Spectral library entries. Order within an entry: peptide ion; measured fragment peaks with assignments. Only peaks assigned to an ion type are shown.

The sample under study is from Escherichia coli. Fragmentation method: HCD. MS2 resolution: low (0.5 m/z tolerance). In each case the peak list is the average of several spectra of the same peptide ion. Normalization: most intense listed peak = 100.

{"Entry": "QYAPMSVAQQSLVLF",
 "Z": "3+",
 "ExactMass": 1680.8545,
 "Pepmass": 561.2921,
 "peakList": [[264.18, 38, "a2+"], [279.19, 100, "y2+"], [292.16, 43, "b2+"], [363.17, 83, "b3+"], [578.44, 78, "y5+"], [596.55, 44, "b11++"], [678.31, 43, "b6+"], [706.36, 58, "y6+"], [777.38, 64, "b7+"]]}
ID confidence: almost certain, 99%

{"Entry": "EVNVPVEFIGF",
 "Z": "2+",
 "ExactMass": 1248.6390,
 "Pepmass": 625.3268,
 "peakList": [[201.14, 28, "a2+"], [211.07, 20, "b2-H2O+"], [223.14, 100, "y2+"], [229.16, 20, "b2+"], [325.16, 77, "b3-H2O+"], [326.18, 91, "b3-NH3+"], [336.20, 11, "y3+"], [343.19, 87, "b3+"], [414.26, 17, "a4+"], [424.20, 18, "b4-H2O+"], [442.28, 47, "b4+"], [443.38, 14, "b4+ 13C"], [539.35, 17, "b5+"], [767.43, 32, "b7+"], [808.44, 11, "y7+"], [914.49, 36, "b8+"], [915.42, 13, "b8+ 13C"]]}
ID confidence: almost certain, 99%

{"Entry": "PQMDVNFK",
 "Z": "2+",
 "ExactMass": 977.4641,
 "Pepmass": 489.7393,
 "peakList": [[226.13, 71, "b2+"], [276.20, 10, "y2-H2O+"], [294.32, 59, "y2+"], [329.10, 19, "a3+"], [357.15, 18, "b3+"], [358.18, 6, "b3+ 13C"], [391.20, 16, "y3-NH3+"], [408.30, 41, "y3+"], [409.23, 8, "y3+ 13C"], [455.10, 10, "b4-NH3+"], [472.21, 26, "b4+"], [507.34, 37, "y4+"], [543.28, 6, "a5+"], [554.34, 6, "b5-NH3+"], [571.28, 18, "b5+"], [572.20, 6, "b5+ 13C"], [622.36, 37, "y5+"], [623.27, 12, "y5+ 13C"], [668.29, 9, "b6-NH3+"], [685.35, 10, "b6+"], [736.35, 6, "y6-NH3+"], [753.37, 100, "y6+"], [754.37, 33, "y6+ 13C"], [864.40, 57, "y7-NH3+"], [865.38, 22, "y7-NH3+ 13C"], [881.50, 65, "y7+"], [882.46, 30, "y7+ 13C"]]}
ID confidence: almost certain, 99%

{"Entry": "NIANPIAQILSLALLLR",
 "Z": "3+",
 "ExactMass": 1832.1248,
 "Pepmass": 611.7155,
 "peakList": [[200.25, 43, "a2+"], [211.18, 5, "b2-NH3+"], [228.16, 27, "b2+"], [282.21, 7, "b3-NH3+"], [288.25, 11, "y2+"], [299.21, 14, "b3+"], [312.29, 9, "b6++"], [347.85, 11, "b7++"], [401.32, 16, "y3+"], [413.25, 16, "b4+"], [468.42, 8, "b9++"], [510.25, 6, "b5+"], [514.46, 28, "y4+"], [515.49, 10, "y4+ 13C"], [561.55, 5, "y10-H2O++"], [585.48, 63, "y5+"], [586.44, 21, "y5+ 13C"], [595.35, 7, "a6+"], [623.42, 8, "b6+"], [677.43, 5, "b7-NH3+"], [694.48, 8, "b7+"], [698.54, 28, "y6+"], [699.53, 13, "y6+ 13C"], [711.34, 11, "y13++"], [785.54, 100, "y7+"], [786.54, 50, "y7+ 13C"], [805.48, 12, "b8-NH3+"], [806.45, 7, "b8-NH3+ 13C"], [822.44, 31, "b8+"], [823.46, 12, "b8+ 13C"], [898.65, 67, "y8+"], [899.63, 35, "y8+ 13C"], [918.57, 6, "b9-NH3+"], [935.54, 13, "b9+"], [936.55, 9, "b9+ 13C"], [1011.71, 22, "y9+"], [1012.73, 12, "y9+ 13C"], [1117.68, 6, "b11-H2O+"], [1139.77, 11, "y10+"], [1140.76, 9, "y10+ 13C"], [1210.82, 20, "y11+"], [1211.79, 16, "y11+ 13C"]]}
ID confidence: almost certain, 99%